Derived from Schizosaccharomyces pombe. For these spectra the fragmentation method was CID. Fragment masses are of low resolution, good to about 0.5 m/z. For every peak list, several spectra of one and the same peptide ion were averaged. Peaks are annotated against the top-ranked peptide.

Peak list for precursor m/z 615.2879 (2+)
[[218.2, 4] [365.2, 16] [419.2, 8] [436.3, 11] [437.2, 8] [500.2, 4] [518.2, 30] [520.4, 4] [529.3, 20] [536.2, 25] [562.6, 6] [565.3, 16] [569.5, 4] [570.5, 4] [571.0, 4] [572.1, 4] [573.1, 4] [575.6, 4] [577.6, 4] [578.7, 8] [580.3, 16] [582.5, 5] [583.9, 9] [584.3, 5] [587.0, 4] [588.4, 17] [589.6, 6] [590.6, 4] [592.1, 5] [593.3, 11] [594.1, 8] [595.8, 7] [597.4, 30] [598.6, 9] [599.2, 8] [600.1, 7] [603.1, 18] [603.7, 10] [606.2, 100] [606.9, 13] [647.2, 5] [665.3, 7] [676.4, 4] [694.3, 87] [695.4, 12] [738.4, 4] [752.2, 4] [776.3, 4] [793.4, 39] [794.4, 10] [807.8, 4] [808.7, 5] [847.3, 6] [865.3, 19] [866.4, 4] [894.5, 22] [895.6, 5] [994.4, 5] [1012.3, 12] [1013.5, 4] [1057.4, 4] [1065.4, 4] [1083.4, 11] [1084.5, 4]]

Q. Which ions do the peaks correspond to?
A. y2 = 218.2; y3 = 365.2; y4-NH3 or b4-H2O = 419.2; y4 = 436.3; b5-H2O = 518.2; y9++ = 529.3; b5 = 536.2; y5 = 565.3; p-H2O++ = 606.2; b6-H2O = 647.2; b6 = 665.3; y6-H2O = 676.4; y6 = 694.3; y6 M+1 = 695.4; y7 = 793.4; b8-H2O = 847.3; b8 = 865.3; b8 M+1 = 866.4; y8 = 894.5; y8 M+1 = 895.6; b9-H2O = 994.4; b9 = 1012.3; b10-H2O = 1065.4; b10 = 1083.4; b10 M+1 = 1084.5

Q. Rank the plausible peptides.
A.
1. GDYTVEEAFAK: 99%